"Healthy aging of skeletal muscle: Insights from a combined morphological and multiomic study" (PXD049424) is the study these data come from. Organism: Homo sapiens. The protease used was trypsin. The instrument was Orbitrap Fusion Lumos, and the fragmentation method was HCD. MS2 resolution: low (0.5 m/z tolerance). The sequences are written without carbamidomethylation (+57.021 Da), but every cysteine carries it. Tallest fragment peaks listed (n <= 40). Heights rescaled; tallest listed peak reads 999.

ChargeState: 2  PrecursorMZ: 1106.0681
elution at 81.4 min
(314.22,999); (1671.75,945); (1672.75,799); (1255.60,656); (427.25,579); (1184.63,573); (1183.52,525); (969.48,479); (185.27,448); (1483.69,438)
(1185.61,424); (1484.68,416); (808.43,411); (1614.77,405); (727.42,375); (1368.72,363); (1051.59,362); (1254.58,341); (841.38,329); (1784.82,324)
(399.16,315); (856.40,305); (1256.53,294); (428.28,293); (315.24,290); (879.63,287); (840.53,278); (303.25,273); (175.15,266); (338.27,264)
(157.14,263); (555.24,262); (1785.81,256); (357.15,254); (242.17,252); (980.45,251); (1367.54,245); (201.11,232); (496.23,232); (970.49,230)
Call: unassigned